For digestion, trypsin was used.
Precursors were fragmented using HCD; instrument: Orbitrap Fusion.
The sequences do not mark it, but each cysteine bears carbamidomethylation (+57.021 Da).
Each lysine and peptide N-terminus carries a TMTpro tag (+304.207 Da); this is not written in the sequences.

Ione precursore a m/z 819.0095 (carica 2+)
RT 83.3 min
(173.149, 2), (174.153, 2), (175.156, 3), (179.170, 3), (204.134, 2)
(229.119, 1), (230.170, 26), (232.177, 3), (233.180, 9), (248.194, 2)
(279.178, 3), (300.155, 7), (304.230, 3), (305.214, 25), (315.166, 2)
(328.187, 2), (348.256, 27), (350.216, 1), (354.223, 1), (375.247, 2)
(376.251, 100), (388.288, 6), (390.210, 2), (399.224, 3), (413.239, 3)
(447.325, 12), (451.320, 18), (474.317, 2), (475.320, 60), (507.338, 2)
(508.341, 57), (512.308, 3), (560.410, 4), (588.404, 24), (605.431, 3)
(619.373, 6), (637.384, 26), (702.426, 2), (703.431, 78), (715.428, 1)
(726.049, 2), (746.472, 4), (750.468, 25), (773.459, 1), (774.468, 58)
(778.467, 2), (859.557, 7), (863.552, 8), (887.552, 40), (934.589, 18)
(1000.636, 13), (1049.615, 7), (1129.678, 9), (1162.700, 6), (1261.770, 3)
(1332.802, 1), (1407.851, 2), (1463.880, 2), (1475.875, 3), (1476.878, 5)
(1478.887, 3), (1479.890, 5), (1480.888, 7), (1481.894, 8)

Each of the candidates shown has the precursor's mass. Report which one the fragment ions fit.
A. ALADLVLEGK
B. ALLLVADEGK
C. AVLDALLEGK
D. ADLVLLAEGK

Select C (AVLDALLEGK). Matched b and y ions per candidate: 9 for A, 7 for B, 17 for C and 9 for D.

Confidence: 0.99
Labelled peaks: 229.119 internal LD; 300.155 internal LDA; 305.214 cleaved tag; 328.187 internal VLD; 348.256 a(1); 376.251 b(1); 399.224 internal VLDA; 413.239 internal LDAL; 447.325 a(2); 451.320 y(1); 475.320 b(2); 508.341 y(2); 560.410 a(3); 588.404 b(3); 619.373 y(3)-H2O; 637.384 y(3); 703.431 b(4); 746.472 a(5); 750.468 y(4); 774.468 b(5); 859.557 a(6); 863.552 y(5); 887.552 b(6); 934.589 y(6); 1000.636 b(7); 1049.615 y(7); 1129.678 b(8); 1162.700 y(8); 1261.770 y(9)